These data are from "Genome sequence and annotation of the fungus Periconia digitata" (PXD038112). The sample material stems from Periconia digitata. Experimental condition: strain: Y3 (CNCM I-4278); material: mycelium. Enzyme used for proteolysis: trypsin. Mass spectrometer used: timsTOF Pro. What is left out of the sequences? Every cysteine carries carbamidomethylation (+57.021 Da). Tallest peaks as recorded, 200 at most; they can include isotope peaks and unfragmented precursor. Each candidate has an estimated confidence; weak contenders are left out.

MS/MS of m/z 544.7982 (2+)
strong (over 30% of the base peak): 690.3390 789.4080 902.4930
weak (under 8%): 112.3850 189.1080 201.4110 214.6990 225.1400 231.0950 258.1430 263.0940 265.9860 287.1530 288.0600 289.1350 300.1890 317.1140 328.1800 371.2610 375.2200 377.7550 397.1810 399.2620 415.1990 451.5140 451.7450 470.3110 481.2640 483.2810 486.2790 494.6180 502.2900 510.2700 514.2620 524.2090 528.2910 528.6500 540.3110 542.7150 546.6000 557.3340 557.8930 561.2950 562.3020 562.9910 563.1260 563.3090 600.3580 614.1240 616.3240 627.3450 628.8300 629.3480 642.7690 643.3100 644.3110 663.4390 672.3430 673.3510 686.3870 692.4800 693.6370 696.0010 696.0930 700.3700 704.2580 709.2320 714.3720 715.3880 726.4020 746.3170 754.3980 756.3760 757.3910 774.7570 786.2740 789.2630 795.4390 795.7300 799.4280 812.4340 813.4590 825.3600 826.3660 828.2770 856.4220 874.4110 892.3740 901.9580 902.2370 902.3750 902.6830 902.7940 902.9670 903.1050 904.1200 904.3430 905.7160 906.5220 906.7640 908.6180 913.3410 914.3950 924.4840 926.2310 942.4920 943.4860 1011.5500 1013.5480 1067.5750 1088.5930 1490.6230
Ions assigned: 258.1430 y2-H2O; 300.1890 b3; 371.2610 a4; 375.2200 y3; 399.2620 b4; 451.7450 y7++; 514.2620 internal VEWV; 528.2910 b5; 561.2950 y4; 672.3430 y5-H2O; 673.3510 y5-H2O isotope; 690.3390 y5; 714.3720 b6; 789.4080 y6; 795.4390 b7-H2O; 813.4590 b7; 902.4930 y7; 924.4840 b8-H2O; 942.4920 b8; 1088.5930 precursor
Top hit: SVLVEWVEK
Assignment confidence: 0.99
Mods: none; Elemental formula: C51H81N11O15; Intensity explained: 81%; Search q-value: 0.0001; From protein: Carboxylic ester hydrolase (PDIGIT_LOCUS9791, A0A9W4UKR8); Position in protein: 469-477; Taxon: Periconia digitata